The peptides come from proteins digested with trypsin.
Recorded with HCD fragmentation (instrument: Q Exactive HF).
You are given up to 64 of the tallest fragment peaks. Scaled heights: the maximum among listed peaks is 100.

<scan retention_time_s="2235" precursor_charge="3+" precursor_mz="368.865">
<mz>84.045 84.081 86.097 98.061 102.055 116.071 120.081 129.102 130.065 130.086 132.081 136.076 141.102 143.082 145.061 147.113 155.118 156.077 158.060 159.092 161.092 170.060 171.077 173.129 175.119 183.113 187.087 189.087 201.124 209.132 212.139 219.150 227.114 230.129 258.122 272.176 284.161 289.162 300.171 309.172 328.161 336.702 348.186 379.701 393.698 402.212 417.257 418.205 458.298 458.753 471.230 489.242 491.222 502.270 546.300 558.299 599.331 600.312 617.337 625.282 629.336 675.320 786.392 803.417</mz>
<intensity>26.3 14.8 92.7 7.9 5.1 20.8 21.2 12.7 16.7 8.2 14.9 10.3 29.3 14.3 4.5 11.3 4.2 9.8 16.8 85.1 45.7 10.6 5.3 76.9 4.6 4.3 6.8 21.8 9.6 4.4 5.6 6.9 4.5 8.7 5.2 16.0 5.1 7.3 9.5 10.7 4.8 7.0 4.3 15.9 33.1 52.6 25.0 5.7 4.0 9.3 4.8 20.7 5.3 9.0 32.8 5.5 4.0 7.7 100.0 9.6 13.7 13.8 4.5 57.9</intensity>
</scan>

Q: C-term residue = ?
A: Lysine [K].

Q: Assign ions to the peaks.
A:
617.337  y5
86.097  imm L/I
159.092  imm W
173.129  int. SI-CO
803.417  y6
402.212  y6²⁺
161.092  a2
393.698  y6-NH3²⁺
546.300  y4
84.045  imm E-H2O
417.257  y3
189.087  b2
272.176  int. IW-CO
84.081  imm K-NH3
129.102  y1-H2O
147.113  y1
309.172  y5²⁺
201.124  int. SI
300.171  int. IW
458.753  y7²⁺
502.270  y8²⁺
230.129  int. WA-CO
130.086  y1-NH3
600.312  y5-NH3
171.077  b2-H2O
258.122  int. WA
284.161  b3-H2O
102.055  imm E
471.230  b8-NH3²⁺
786.392  y6-NH3
209.132  y3²⁺
183.113  int. SI-H2O
599.331  y5-H2O

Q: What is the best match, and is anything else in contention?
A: TSIWAENRK, probability 0.99

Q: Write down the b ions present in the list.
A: b2.

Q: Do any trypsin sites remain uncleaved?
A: The count is 1, after R8.

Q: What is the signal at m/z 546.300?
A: The peak at m/z 546.300 comes from y4, that is, the last 4 residues (ENRK), charge 1+.

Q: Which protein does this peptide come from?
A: Putative nitroreductase family protein (PBR_1659, D8DVQ1), residues 82 to 90.